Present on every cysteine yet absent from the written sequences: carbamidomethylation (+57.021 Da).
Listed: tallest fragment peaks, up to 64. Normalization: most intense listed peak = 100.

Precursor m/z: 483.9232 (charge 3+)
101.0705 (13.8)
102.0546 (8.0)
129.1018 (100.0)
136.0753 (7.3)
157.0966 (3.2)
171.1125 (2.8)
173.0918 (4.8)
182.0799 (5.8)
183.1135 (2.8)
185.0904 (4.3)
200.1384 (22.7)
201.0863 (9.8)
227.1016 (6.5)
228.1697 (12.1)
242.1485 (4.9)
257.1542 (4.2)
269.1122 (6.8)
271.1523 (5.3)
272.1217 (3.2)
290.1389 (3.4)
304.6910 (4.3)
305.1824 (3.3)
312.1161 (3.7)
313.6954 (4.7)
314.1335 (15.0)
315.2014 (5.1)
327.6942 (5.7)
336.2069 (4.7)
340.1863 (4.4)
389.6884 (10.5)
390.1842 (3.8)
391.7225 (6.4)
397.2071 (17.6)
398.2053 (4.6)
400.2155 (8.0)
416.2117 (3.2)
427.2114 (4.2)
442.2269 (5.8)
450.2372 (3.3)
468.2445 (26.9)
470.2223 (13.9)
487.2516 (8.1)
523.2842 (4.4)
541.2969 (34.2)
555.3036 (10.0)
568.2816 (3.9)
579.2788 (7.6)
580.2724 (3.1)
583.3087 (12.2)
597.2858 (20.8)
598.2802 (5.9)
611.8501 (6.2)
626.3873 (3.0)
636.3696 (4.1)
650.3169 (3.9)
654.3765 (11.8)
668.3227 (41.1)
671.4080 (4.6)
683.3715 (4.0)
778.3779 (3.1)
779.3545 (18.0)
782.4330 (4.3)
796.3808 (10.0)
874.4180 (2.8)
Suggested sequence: VKSPELQAEAKSY
Reliability: 98%
Calculated monoisotopic mass: 1448.7511 Da
Precursor mass error: -2.3 ppm
From protein: Apolipoprotein A-II (APOA2, P02652)
Taxon: Homo sapiens
Residues whose order the peaks leave open: V1-K2, P4-E5
Fragment annotation: 182.0799: y(1), 269.1122: y(2), 397.2071: y(3), 468.2445: y(4), 597.2858: y(5), 668.3227: y(6), 796.3808: y(7), 568.2816: y(10)^2, 228.1697: b(2), 315.2014: b(3), 541.2969: b(5), 271.1523: b(5)^2, 654.3765: b(6), 327.6942: b(6)^2, 782.4330: b(7), 391.7225: b(7)^2, 450.2372: y(4)-18, 579.2788: y(5)-18, 290.1389: y(5)-18^2, 650.3169: y(6)-18, 778.3779: y(7)-18, 779.3545: y(7)-17, 389.6884: y(7)-18^2, 390.1842: y(7)-17^2, 523.2842: b(5)-18, 636.3696: b(6)-18, 626.3873: a(6), 157.0966: int SP-28, 173.0918: int AE-28, 185.0904: int SP, 200.1384: int AK, 201.0863: int AE, 227.1016: int PE, 242.1485: int LQ, 272.1217: int AEA, 314.1335: int SPE, 340.1863: int PEL, 400.2155: int AEAK, 416.2117: int EAKS, 442.2269: int KSPE, 101.0705: immonium Q, 102.0546: immonium E, 136.0753: immonium Y

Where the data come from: Origin (species): Homo sapiens. MS/MS fragmentation: HCD.